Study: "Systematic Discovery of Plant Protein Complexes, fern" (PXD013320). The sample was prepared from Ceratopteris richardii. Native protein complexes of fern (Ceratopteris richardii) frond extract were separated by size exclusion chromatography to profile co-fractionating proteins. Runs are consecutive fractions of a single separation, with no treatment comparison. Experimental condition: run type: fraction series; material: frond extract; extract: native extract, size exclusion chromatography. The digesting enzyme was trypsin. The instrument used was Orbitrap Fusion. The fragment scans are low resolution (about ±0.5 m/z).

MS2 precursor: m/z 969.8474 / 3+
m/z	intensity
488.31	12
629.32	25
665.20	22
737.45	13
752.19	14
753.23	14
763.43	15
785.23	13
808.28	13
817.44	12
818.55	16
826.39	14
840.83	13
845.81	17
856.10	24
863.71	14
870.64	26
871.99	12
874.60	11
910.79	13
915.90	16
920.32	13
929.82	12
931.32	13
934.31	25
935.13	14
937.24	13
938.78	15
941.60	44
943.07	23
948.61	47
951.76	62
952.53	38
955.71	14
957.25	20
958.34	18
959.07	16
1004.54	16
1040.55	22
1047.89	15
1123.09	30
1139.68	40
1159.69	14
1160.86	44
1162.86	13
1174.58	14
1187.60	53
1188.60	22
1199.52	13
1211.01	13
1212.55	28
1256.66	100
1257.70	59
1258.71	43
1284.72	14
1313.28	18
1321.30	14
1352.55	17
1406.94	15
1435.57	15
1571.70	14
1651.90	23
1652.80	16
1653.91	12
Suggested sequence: GPNAM(+15.99)TPEILKPDVTAPGVNILAAWTSK - 0.90
PTMs: oxidation on M5; Formula: C130H211N33O40S; Mass error: -0.3 ppm; Bond coverage: 8 of 27; Source protein: Uncharacterized protein (KP509_09G033200, A0A8T2U6D4); Location: 519-546; Stretches of unproven order: G1-A4, M5-T6, P7-E8, P12-A16, G18-L22, A23-K28
Peak annotations:
| m/z | ion |
|---|---|
| 1256.66 | y12 |
| 1257.70 | y12 13C |
| 1160.86 | y22²⁺ |
| 1123.09 | b22²⁺ |
| 870.64 | y17²⁺ |
| 1651.90 | b16 |
| 1040.55 | b10 |
| 1652.80 | b16 13C |
| 1047.89 | y20²⁺ |
| 1284.72 | y24²⁺ |
| 1159.69 | y11 |
| 826.39 | b16²⁺ |
| 817.44 | b16-H2O²⁺ |